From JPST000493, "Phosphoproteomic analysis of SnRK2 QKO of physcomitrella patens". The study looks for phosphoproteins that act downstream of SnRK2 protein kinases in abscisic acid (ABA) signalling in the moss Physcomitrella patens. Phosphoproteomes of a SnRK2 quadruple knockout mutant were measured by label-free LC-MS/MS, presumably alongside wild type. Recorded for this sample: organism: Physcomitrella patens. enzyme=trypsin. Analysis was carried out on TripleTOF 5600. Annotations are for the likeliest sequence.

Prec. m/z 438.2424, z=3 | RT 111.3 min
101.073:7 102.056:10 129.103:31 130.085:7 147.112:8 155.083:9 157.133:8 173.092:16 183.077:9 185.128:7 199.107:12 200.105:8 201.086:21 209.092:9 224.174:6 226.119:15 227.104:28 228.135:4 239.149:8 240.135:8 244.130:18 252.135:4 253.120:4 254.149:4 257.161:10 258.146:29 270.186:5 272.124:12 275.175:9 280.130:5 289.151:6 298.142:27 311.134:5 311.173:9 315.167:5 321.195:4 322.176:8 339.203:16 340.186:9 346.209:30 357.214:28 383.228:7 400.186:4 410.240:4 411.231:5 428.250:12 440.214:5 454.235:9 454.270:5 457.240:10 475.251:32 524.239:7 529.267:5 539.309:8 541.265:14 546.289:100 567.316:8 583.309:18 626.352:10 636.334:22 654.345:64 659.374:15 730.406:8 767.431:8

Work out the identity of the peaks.
147.11 y1 +K
275.18 y2 +Q
346.21 y3 +A
475.25 y4 +E
546.29 y5 +A
659.37 y6 +I
730.41 y7 +A
244.13 b2 +DK
357.21 b3 +I
454.27 b4 +P
583.31 b5 +E
654.35 b6 +A
767.43 b7 +I
129.10 y1-H2O
130.09 y1-NH3
257.16 y2-H2O
258.15 y2-NH3
457.24 y4-H2O
529.27 y5-NH3
226.12 b2-H2O
227.10 b2-NH3
339.20 b3-H2O
340.19 b3-NH3
636.33 b6-H2O
626.35 a6
157.13 int AI-CO
173.09 int EA-CO
183.08 int EA-H2O
185.13 int AI
200.11 int AQ
201.09 int EA
272.12 int AEA
280.13 int PEA-H2O
298.14 int PEA
400.19 int AEAQ
102.06 Imm-E

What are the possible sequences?
- DKIPEAIAEAQK (very strong)

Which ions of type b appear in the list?
b2, b3, b4, b5, b6 and b7.

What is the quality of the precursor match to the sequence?
The calculated m/z is 438.2418, so the error is +1.5 ppm.